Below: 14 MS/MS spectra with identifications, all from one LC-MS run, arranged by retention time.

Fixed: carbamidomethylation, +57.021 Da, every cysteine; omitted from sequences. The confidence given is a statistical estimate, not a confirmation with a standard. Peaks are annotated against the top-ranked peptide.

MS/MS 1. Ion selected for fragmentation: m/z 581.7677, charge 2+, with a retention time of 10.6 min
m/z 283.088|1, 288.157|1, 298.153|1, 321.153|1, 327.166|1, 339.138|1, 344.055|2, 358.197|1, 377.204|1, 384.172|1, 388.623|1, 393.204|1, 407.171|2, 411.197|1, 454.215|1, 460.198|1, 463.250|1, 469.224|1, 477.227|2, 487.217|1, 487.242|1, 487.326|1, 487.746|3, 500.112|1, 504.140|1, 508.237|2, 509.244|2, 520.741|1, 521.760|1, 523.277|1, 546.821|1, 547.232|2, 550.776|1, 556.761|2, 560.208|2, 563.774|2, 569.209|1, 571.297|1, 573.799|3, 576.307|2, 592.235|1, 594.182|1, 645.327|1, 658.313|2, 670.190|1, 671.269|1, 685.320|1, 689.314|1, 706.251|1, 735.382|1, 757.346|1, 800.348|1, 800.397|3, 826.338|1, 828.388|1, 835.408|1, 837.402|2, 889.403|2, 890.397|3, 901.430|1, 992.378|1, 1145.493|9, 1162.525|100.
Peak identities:
1162.53	prec
477.23	y4
460.20	y4-NH3
828.39	b8
757.35	b7
Proposed sequence: RAEEAEAACR
Match confidence: fairly high
Modified residues: only the fixed ones; Molecular formula: C44H75N17O18S

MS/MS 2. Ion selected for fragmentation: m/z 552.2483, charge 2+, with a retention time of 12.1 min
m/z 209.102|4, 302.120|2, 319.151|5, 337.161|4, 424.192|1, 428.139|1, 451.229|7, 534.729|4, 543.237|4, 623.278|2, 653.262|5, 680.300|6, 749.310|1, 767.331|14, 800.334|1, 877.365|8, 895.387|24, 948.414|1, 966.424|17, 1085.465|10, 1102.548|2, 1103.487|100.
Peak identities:
1103.49	prec
895.39	y8
966.42	y9
767.33	y7
451.23	y3
680.30	y6
319.15	b3-H2O
653.26	b7
543.24	prec-H2O++
337.16	b3
209.10	b2
623.28	y5
948.41	y9-H2O
424.19	b4
800.33	b8
Proposed sequence: HAQSGGDFER
Match confidence: high
Modified residues: none; Molecular formula: C45H66N16O17

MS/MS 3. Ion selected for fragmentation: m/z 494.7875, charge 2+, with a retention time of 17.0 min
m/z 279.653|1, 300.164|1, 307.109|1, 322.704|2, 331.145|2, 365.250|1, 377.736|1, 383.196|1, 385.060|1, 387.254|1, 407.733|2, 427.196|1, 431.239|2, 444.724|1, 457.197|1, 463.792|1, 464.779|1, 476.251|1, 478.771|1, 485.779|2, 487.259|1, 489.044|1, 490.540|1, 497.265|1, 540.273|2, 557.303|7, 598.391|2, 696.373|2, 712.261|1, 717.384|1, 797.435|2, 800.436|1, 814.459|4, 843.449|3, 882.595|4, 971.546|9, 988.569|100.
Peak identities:
988.57	prec
557.30	y5
814.46	b7
843.45	y7-NH3
540.27	y5-NH3
485.78	prec-H2O++
696.37	y6-NH3
797.44	b7-NH3
407.73	b7++
Proposed sequence: KFRPLGDR
Match confidence: fairly high
Modified residues: none; Molecular formula: C44H73N15O11

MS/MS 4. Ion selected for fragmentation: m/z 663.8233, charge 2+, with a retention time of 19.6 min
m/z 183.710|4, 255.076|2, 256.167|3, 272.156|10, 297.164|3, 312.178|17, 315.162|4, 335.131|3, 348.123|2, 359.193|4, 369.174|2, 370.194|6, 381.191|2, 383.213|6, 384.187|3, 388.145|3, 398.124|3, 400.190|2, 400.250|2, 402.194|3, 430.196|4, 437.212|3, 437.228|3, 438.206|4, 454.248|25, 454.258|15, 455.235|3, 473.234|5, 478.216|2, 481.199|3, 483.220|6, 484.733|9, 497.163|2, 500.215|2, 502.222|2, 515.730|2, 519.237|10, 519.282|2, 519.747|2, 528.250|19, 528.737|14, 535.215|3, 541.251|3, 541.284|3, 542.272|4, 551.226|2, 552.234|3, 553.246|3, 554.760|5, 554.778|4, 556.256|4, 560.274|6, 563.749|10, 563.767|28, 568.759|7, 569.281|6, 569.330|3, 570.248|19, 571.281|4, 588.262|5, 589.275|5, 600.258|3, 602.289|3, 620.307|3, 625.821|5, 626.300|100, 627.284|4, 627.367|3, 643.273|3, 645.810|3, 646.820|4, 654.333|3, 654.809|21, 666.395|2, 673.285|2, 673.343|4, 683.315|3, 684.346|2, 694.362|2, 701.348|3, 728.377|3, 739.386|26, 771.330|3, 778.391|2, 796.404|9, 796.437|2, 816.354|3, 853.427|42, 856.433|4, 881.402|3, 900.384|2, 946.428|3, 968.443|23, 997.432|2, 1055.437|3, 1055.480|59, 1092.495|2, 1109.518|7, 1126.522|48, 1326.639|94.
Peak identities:
626.30	y6
1326.64	prec
1055.48	y11
1126.52	y12
853.43	y9
563.77	y12++
739.39	y7
454.25	y4
968.44	y10
654.81	prec-H2O++
570.25	b7-H2O
528.25	y11++
312.18	y2
272.16	b3
519.24	y11-H2O++
484.73	y10++
796.40	y8
1109.52	y12-NH3
569.28	y5
370.19	y7++
383.21	y3
588.26	b7
554.76	y12-H2O++
359.19	b4
701.35	b8
620.31	y13++
437.23	y4-NH3
778.39	y8-H2O
Proposed sequence: SIASDGGIGDAAHR
Match confidence: high
Modified residues: none; Molecular formula: C53H87N19O21

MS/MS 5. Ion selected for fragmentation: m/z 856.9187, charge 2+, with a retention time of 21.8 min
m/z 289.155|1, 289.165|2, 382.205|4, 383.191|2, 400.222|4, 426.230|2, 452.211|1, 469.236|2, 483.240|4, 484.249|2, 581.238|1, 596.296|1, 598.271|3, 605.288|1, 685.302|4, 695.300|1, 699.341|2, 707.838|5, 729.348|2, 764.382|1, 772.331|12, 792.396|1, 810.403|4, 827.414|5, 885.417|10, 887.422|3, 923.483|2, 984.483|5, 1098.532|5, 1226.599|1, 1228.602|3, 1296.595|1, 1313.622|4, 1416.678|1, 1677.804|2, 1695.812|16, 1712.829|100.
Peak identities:
1712.83	prec
772.33	y8
885.42	y9
1098.53	y11
984.48	y10
707.84	y14++
685.30	y7
810.40	b8-H2O
483.24	y5
382.21	b4-H2O
1313.62	y13
400.22	b4
598.27	y6
289.17	y3
383.19	b4-NH3
923.48	b9-H2O
729.35	b7
469.24	b5-H2O
764.38	y15++
1226.60	y12
1296.60	y13-NH3
605.29	y12-NH3++
581.24	y6-NH3
Proposed sequence: ANLTSQNVISSDGHGGR
Match confidence: high
Modified residues: none; Molecular formula: C68H113N25O27

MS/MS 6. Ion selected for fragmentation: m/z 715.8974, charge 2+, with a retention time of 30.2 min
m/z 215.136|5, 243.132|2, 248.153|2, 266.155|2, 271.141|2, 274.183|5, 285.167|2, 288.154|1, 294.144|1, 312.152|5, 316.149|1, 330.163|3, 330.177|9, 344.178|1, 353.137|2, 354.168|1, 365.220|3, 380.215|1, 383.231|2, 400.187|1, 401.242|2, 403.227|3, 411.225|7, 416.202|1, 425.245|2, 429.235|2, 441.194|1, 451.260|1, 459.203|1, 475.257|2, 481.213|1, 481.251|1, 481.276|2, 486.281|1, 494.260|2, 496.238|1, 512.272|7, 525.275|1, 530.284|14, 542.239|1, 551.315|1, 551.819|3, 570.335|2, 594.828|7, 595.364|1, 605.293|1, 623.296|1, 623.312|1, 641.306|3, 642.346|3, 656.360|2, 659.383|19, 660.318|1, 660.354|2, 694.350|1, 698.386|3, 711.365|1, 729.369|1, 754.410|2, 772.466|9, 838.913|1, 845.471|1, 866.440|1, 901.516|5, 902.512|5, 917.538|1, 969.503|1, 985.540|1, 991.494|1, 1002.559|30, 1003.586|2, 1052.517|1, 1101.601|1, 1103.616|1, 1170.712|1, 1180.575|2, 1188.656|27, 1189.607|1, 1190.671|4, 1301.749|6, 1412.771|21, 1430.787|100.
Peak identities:
1430.79	prec
1002.56	y8
1188.66	y10
659.38	y5
530.28	b5
772.47	y6
512.27	b5-H2O
411.23	b4-H2O
594.83	y10++
1301.75	y11
274.18	y2
215.14	a2
901.52	y7
902.51	y7 isotope
312.15	b3-H2O
641.31	b6-H2O
403.23	y3
642.35	y5-NH3
330.16	b3
429.24	b4
243.13	b2
754.41	b7-H2O
451.26	y7++
288.15	internal-SVT
344.18	internal-TEI
985.54	y8-NH3
551.32	y9++
Proposed sequence: ELSVTEIKQEVR
Match confidence: high
Modified residues: none; Molecular formula: C61H107N17O22

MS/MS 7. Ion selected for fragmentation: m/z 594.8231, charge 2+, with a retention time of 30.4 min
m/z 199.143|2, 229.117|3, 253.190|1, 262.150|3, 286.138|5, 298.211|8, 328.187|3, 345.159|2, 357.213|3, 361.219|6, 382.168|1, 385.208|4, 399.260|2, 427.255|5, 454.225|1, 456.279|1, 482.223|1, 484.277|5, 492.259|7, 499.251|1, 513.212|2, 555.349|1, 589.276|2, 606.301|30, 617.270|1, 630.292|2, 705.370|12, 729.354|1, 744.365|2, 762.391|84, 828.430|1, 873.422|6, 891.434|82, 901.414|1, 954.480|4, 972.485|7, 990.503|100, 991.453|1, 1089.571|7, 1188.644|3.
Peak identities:
990.50	y9
762.39	y7
891.43	y8
606.30	y5
705.37	y6
298.21	b3
1089.57	y10
492.26	y4
972.49	y9-H2O
873.42	y8-H2O
361.22	y3
484.28	b5
427.26	b4
286.14	internal-VEG
385.21	internal-VVEG
262.15	y2
1188.64	prec
328.19	internal-VVE
229.12	internal-VE
589.28	y5-NH3
345.16	internal-VNM
399.26	a4
199.14	b2
828.43	b8
456.28	a5
Proposed sequence: VVVEGVNMVSR
Match confidence: high
Modified residues: none; Molecular formula: C50H89N15O16S

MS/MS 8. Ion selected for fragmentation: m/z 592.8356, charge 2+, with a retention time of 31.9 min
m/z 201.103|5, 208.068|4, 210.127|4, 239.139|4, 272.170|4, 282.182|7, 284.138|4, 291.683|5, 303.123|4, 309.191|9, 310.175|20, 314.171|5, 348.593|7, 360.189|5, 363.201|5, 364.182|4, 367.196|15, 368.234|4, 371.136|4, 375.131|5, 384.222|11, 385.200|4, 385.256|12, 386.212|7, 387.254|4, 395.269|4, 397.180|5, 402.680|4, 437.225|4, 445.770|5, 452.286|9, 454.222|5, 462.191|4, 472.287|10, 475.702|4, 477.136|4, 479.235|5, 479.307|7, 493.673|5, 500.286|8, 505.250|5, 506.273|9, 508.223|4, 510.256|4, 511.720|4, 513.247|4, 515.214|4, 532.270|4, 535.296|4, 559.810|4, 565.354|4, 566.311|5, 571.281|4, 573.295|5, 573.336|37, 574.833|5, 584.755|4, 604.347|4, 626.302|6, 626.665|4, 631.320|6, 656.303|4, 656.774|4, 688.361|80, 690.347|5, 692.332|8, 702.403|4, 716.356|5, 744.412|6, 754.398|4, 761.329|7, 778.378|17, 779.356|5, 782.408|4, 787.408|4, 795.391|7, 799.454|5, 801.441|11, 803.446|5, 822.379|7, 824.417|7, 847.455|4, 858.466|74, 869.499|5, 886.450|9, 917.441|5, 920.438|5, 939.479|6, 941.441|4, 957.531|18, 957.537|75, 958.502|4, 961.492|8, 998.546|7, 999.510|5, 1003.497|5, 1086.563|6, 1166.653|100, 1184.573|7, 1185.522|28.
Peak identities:
688.36	y6
957.54	y9
858.47	y8
573.34	y5
310.18	b3-NH3
367.20	b4-NH3
385.26	y3
801.44	y7
384.22	b4
472.29	y4
309.19	b3-H2O
368.23	y3-NH3
210.13	b2-H2O
782.41	b8-H2O
Proposed sequence: QVVGIDTSPIR
Match confidence: high
Modified residues: none; Molecular formula: C51H89N15O17

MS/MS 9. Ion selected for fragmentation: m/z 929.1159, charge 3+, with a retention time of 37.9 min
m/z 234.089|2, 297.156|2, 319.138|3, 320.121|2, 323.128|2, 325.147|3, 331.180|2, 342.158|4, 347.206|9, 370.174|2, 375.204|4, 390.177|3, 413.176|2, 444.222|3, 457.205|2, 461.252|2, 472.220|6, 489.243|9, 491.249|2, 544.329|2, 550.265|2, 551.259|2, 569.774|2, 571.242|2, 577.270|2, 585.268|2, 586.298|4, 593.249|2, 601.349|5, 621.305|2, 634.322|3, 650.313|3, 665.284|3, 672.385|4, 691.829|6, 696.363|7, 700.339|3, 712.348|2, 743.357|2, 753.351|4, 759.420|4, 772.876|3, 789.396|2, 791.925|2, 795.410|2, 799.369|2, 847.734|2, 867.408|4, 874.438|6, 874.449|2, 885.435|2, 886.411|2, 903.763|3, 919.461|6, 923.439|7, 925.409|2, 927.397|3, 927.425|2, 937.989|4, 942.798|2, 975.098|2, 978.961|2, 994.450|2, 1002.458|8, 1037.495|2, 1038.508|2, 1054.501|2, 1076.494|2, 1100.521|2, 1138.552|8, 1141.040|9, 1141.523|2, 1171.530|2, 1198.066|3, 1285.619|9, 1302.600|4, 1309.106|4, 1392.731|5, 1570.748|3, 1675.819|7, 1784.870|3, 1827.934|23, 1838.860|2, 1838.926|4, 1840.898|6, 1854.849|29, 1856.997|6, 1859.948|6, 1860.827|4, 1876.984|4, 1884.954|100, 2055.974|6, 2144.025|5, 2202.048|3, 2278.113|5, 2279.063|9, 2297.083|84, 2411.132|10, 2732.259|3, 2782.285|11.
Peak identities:
2297.08	y23
2411.13	y24
2279.06	y23-H2O
347.21	a4
1285.62	y11
489.24	b5
1138.55	y10
1002.46	b11
923.44	prec-NH3+++
1840.90	y18
472.22	b5-NH3
874.44	y8
2055.97	y20
601.35	y5
672.39	y6
759.42	y7
375.20	b4
342.16	internal-GHF
586.30	b6
772.88	y14++
319.14	internal-GFN
569.77	y10++
712.35	b8-H2O
1037.50	y9
544.33	y4
297.16	internal-GPAA
1100.52	y22++
370.17	internal-TNGP
461.25	a5
457.21	internal-PGSTN
927.43	b10-H2O
Proposed sequence: AVGFNPGSTNGPAAGTTFTYDSAGHFLK
Match confidence: high
Modified residues: none; Molecular formula: C125H181N33O40

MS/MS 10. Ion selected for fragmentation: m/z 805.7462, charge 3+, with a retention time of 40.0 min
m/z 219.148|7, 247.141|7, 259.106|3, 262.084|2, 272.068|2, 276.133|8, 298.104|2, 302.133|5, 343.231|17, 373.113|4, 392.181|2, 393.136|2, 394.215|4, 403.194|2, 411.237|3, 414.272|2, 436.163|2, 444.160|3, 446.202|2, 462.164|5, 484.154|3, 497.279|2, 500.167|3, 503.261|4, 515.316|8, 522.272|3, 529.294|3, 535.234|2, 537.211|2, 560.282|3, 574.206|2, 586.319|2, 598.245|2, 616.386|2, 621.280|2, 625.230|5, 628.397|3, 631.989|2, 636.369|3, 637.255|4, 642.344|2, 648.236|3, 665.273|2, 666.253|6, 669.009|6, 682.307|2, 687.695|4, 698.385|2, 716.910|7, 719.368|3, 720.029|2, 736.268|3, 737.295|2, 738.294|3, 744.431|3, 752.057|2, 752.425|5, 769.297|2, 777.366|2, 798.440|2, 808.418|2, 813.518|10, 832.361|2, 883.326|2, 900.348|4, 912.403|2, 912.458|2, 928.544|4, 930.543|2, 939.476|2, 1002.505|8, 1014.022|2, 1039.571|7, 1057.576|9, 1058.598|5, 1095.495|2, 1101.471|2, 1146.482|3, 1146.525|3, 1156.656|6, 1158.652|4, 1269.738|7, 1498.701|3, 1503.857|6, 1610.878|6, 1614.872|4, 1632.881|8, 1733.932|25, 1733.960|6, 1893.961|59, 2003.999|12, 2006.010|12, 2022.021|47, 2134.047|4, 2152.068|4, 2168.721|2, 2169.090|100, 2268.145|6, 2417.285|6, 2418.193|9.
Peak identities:
2169.09	y19
1893.96	y17
2022.02	y18
1733.93	y16
343.23	y3
2004.00	y18-H2O
813.52	y8
1057.58	y10
1002.51	y18-H2O++
276.13	internal-FQ
1632.88	y15
515.32	y5
1269.74	y12
219.15	a2
247.14	b2
716.91	y13++
1039.57	y10-H2O
2268.15	y20
1156.66	y11
1503.86	y14
752.43	y14++
462.16	internal-CTEA
302.13	internal-TEA
1614.87	y15-H2O
394.22	b3
928.54	y9
2152.07	b19-H2O
628.40	y6
529.29	y10++
522.27	b4
1146.48	b9
808.42	y15-NH3++
665.27	b5-NH3
436.16	internal-FQC
535.23	internal-VFQC
537.21	internal-FQCT
682.31	b5
262.08	internal-CT
414.27	y4
912.40	b7
Proposed sequence: FVFQCTEAYLVEDGKITAPVK
Match confidence: high
Modified residues: only the fixed ones; Molecular formula: C111H171N25O33S

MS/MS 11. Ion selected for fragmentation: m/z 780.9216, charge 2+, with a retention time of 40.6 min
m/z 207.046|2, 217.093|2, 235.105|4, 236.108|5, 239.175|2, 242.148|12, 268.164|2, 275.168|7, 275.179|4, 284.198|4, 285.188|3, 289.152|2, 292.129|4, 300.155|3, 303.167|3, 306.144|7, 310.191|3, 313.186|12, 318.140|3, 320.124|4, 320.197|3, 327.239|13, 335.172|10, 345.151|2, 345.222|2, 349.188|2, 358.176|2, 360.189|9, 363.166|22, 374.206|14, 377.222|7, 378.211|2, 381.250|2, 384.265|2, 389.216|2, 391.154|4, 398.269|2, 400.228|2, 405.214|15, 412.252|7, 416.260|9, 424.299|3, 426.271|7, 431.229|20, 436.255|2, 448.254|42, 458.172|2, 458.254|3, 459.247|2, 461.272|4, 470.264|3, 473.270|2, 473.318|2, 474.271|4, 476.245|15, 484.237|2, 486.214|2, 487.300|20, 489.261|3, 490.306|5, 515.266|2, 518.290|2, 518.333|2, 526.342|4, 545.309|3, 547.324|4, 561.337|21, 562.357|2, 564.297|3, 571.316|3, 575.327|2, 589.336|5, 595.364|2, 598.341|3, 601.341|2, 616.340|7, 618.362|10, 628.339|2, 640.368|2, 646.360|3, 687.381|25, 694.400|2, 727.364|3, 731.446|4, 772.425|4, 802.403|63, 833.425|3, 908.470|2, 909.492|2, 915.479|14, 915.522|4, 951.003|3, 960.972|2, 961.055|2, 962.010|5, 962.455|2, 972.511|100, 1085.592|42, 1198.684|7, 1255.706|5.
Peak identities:
972.51	y10
802.40	y8
448.25	a5
1085.59	y11
687.38	y7
363.17	b4
561.34	a6
487.30	y5
476.25	b5
405.21	internal-YAGL
915.48	y9
313.19	internal-AAVA
242.15	internal-AGL
335.17	a4
618.36	a7
416.26	y4
616.34	y6
1198.68	y12
306.14	b3
1255.71	y13
589.34	b6
235.11	b2
292.13	internal-YAG
284.20	internal-GLL
571.32	b6-H2O
646.36	b7
300.16	internal-LDA
458.25	y9++
470.26	y5-NH3
598.34	y6-H2O
345.22	y3
217.09	b2-H2O
345.15	b4-H2O
628.34	b7-H2O
Proposed sequence: AYAGLLGLDAEAAVAR
Match confidence: high
Modified residues: none; Molecular formula: C69H113N19O22

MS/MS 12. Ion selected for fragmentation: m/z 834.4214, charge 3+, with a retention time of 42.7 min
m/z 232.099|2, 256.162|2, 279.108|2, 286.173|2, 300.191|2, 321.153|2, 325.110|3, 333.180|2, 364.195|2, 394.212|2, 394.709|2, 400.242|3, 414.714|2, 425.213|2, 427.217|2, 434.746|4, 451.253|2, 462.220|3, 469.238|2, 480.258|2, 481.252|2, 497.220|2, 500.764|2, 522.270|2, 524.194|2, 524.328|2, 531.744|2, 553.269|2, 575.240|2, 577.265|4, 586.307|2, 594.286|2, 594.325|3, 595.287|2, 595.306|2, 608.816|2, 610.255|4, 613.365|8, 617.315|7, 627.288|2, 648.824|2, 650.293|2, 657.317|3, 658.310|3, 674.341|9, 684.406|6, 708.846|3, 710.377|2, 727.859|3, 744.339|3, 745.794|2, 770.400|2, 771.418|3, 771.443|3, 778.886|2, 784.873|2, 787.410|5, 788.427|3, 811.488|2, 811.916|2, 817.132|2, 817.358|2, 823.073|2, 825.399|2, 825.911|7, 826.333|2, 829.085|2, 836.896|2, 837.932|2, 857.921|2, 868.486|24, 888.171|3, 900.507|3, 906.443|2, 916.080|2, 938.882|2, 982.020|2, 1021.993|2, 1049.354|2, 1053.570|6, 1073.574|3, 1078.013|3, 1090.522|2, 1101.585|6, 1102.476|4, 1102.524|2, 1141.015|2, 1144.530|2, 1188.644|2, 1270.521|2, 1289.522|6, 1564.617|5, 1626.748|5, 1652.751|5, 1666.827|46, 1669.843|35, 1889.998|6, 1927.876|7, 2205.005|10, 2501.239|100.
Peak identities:
2501.24	prec
674.34	y6
617.32	y5
787.41	y7
1102.48	b9
727.86	b13-H2O++
900.51	y8
657.32	b5
648.82	b11-H2O++
770.40	b6
394.21	y7++
480.26	y4
857.92	b15++
837.93	y15++
Proposed sequence: ELREELGCDLVSAELLGHFSAR
Match confidence: fairly high
Modified residues: only the fixed ones; Molecular formula: C107H173N31O36S

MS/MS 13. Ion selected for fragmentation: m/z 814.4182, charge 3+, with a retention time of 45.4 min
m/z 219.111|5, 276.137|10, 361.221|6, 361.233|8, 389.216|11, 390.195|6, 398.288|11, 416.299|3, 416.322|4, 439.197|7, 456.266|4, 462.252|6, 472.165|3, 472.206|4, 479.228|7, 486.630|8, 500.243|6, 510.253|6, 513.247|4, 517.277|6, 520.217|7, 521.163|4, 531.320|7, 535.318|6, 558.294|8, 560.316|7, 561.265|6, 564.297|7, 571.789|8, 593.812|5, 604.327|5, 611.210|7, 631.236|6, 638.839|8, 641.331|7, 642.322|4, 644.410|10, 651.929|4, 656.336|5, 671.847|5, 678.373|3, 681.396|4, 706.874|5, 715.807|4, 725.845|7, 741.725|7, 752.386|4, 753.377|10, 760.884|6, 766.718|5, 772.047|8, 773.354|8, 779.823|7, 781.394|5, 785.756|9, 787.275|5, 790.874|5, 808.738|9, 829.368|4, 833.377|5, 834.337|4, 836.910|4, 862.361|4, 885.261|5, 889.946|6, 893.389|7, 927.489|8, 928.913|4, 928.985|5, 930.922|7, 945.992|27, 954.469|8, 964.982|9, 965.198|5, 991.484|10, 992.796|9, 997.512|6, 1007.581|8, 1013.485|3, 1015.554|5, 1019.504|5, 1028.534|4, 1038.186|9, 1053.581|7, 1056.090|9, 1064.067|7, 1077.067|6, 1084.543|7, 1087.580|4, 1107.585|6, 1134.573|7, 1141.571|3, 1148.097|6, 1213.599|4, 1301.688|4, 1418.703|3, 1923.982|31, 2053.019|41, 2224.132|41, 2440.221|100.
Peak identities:
2053.02	y17
389.22	b4
398.29	y3-H2O
276.14	b3
644.41	y5
808.74	prec-NH3+++
954.47	y16-NH3++
571.79	y9++
641.33	b12-H2O++
531.32	y4
500.24	b5-NH3
361.22	a4
517.28	b5
760.88	y12++
219.11	b2
752.39	y12-NH3++
416.30	y3
1013.49	b18++
Proposed sequence: FAGLQAYLGHLQHMDDLDLRK
Match confidence: fairly high
Modified residues: none; Molecular formula: C109H169N31O31S

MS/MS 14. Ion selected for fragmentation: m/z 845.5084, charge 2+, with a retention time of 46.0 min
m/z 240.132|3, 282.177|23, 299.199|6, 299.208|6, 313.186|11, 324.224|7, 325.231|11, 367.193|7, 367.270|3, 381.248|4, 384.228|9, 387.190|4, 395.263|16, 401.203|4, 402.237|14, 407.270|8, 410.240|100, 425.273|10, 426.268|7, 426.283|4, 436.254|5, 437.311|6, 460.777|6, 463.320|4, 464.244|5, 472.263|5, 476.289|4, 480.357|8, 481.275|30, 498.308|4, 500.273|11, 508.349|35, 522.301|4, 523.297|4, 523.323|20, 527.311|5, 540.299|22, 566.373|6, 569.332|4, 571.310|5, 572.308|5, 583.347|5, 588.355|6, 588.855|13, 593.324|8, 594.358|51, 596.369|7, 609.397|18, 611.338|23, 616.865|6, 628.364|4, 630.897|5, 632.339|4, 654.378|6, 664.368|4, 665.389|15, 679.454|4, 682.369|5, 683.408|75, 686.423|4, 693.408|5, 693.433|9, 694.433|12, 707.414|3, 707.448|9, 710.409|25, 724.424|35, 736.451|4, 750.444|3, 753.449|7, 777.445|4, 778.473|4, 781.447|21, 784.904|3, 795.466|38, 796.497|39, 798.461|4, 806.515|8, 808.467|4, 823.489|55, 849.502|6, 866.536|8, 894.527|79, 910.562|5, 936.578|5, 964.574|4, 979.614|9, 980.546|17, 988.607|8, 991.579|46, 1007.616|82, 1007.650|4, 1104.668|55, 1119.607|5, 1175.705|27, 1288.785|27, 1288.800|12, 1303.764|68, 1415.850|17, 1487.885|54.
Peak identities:
410.24	internal-PALQ
1007.62	b10
894.53	b9
683.41	y7
1104.67	b11
1487.89	b15
594.36	internal-PALQAL
796.50	y8
795.47	b8
724.42	b7
508.35	b5
481.28	internal-PALQA
1175.71	b12
1288.79	b13
611.34	internal-PLLTDA
282.18	b3
540.30	internal-PLLTD
609.40	b6
395.26	b4
402.24	y4
313.19	internal-ALQ
425.27	internal-PLLT
979.61	a10
866.54	a9
480.36	a5
426.27	internal-LQAL
401.20	internal-LTDA
777.45	b8-H2O
381.25	internal-AVLP
387.19	internal-TDAV
569.33	y6-NH3
367.27	a4
Proposed sequence: LAPLLTDAVLPALQALA
Match confidence: high
Modified residues: none; Molecular formula: C79H136N18O22

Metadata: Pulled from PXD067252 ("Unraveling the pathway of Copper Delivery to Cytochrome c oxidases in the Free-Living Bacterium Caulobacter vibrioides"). This one is from Caulobacter vibrioides NA1000. The proteins underwent trypsin digestion. Instrument used: timsTOF Pro.